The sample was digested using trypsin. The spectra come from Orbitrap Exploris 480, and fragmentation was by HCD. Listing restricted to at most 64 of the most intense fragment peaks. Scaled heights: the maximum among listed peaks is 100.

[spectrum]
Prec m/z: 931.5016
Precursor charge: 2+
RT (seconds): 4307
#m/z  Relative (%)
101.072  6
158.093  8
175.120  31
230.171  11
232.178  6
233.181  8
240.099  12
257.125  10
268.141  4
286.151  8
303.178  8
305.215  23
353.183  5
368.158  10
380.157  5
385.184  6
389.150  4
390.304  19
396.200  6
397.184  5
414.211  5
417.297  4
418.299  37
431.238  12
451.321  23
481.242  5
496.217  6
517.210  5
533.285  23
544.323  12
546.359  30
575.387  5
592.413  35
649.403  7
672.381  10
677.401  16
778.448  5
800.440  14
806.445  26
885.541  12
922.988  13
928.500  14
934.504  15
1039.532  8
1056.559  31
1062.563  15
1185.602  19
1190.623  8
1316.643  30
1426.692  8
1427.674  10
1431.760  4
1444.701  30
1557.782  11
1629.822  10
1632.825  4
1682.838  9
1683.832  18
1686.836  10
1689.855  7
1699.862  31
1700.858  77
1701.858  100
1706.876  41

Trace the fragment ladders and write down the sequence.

The precursor at m/z 931.5016 with charge 2+ has a neutral mass of 1860.989 Da.

y series, reading in from the C-terminus, initial value water plus a proton (19.018):
y1 175.120: +156.102 = R
y2 303.178: +128.058 = Q
y3 431.238: +128.060 = Q
y4 544.323: +113.085 = L/I
y5 672.381: +128.058 = Q
y6 800.440: +128.059 = Q
y7 928.500: +128.060 = Q
y8 1056.559: +128.059 = Q
y9 1185.602: +129.043 = E
y10 1316.643: +131.041 = M
y11 1444.701: +128.058 = Q
End of the y ladder to MH+: 417.29 = L/I with the terminal +304.21

The b series goes from the N-terminus, and its starting value is a proton (1.007):
b1 418.299: +417.292 = L/I with the terminal +304.21
b2 546.359: +128.060 = Q
b3 677.401: +131.042 = M
b4 806.445: +129.044 = E
b5 934.504: +128.059 = Q
b6 1062.563: +128.059 = Q
b7 1190.623: +128.060 = Q
b9 1431.760: +241.137 = a gap that may be L/I + Q (this step gives no order)
Remaining mass between the last b ion and MH+ - H2O: 412.23 = a stretch that the mass alone does not identify

So the match is (tmtpro)-LQMEQQQQLQQR, and its mass works out to 1860.980 Da. Telling L from I takes more than these masses.

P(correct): 99%
Labelled peaks: Imm-Q (101.072) | y1-NH3 (158.093) | y1 (175.120) | int(QQ) (257.125) | y2-NH3 (286.151) | y2 (303.178) | intact tag (305.215) | int(QQQ) (385.184) | int(QME) (389.150) | a1 (390.304) | y3-NH3 (414.211) | b1 (418.299) | y3 (431.238) | int(QMEQ) (517.210) | y4 (544.323) | b2 (546.359) | a3 (649.403) | y5 (672.381) | b3 (677.401) | a4 (778.448) | y6 (800.440) | b4 (806.445) | precursor-NH3²⁺ (922.988) | y7 (928.500) | b5 (934.504) | y8-NH3 (1039.532) | y8 (1056.559) | b6 (1062.563) | y9 (1185.602) | b7 (1190.623) | y10 (1316.643) | y11-H2O (1426.692) | y11-NH3 (1427.674) | b9 (1431.760) | y11 (1444.701)